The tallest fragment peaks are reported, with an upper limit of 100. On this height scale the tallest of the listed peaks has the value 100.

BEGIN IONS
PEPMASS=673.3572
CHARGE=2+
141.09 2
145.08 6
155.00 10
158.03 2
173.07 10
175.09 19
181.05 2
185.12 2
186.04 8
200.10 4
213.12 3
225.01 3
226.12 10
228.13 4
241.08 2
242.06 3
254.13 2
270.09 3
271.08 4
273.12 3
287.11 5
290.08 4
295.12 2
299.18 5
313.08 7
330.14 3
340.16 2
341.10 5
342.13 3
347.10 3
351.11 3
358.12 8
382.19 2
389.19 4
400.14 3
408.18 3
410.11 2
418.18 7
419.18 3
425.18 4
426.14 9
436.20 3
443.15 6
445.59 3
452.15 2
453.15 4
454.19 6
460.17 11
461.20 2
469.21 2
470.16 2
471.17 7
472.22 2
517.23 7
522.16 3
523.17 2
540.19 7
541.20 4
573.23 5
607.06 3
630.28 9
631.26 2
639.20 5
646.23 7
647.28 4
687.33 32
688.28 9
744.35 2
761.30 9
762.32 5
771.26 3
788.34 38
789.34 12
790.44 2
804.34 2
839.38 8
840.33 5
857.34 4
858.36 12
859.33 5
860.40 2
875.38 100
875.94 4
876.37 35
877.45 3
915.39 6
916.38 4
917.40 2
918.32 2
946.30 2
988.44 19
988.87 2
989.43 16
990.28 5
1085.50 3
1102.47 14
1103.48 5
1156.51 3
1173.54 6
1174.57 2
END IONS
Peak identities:
- y1 +R, 175.09
- y2 +D, 290.08
- y3 +V, 389.19
- y4 +A, 460.17
- y5 +I, 573.23
- y6 +G, 630.28
- y7 +G, 687.33
- y8 +T, 788.34
- y9 +S, 875.38
- y10 +L, 988.44
- y11 +N, 1102.47
- y12 +A, 1173.54
- b2 +AT, 173.07
- b4 +AN, 358.12
- b5 +L, 471.17
- y1-NH3, 158.03
- y9-H2O, 857.34
- y11-NH3, 1085.50
- y12-NH3, 1156.51
- b2-H2O, 155.00
- b3-H2O, 226.12
- b4-H2O, 340.16
- b4-NH3, 341.10
- b5-H2O, 453.15
- b5-NH3, 454.19
- b6-H2O, 540.19
- a2, 145.08
- a4, 330.14
- y9-NH3 or a10, 858.36
- y4 iso1, 461.20
- b5 iso1, 472.22
- y7 iso1, 688.28
- y8 iso1, 789.34
- y11 iso1, 1103.48
- y12 iso1, 1174.57
Potential peptides:
1) ATANLSTGGIAVDR (prob. 0.99)
Calculated mass: 1344.6997 Da | Mass error: +0.1 ppm | Protein's organism: Trichodesmium erythraeum | Precursor neutral mass: 1344.700 Da | Order not shown by the fragments: A1-T2

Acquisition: Organism of origin: Trichodesmium erythraeum IMS101. Recorded for this sample: strain: IMS101. The enzyme used for digestion was trypsin. Instrument = Orbitrap Fusion. Low-resolution MS/MS; allow 0.5 m/z on fragment masses.